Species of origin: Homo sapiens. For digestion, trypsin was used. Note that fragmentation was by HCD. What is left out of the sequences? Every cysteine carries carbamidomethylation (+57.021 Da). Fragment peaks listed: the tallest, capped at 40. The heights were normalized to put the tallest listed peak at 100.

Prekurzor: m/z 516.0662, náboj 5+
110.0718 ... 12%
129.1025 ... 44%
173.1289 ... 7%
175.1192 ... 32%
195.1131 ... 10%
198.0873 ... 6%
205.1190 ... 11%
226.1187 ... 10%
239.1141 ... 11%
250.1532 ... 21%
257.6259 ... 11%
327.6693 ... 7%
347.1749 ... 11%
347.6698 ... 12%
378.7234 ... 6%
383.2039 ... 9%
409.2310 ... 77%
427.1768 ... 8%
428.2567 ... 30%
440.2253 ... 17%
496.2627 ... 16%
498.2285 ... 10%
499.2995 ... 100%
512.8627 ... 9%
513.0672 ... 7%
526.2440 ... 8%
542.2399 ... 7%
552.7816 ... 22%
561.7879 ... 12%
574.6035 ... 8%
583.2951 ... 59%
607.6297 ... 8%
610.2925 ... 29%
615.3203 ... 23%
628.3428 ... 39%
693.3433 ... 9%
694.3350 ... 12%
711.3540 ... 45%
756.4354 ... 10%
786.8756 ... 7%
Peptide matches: {"RPEDRPAGPQN[+0.9840]KGGMEVKEPQVR": "high, 95%"}
Calculated mass: 2575.2925 Da | Cleavages seen: 12 of 22 | Protein's organism: Homo sapiens | Neutral mass: 2575.295 Da | Residues whose order the peaks leave open: R1-E3, P6-G8, P9-Q10, G13-E16, P20-V22
Labelled peaks: 499.2995 = y4 | 628.3428 = y5 | 175.1192 = y1 | 428.2567 = y7²⁺ | 610.2925 = b11²⁺ | 615.3203 = y11²⁺ | 552.7816 = b10²⁺ | 250.1532 = y4²⁺ | 440.2253 = b8²⁺ | 694.3350 = b13-NH3²⁺ | 756.4354 = y6 | 498.2285 = b4 | 226.1187 = int. PQ | 693.3433 = b19³⁺ | 383.2039 = b3 | 607.6297 = b17³⁺ | 574.6035 = b16³⁺ | 327.6693 = b5²⁺ | 378.7234 = y6²⁺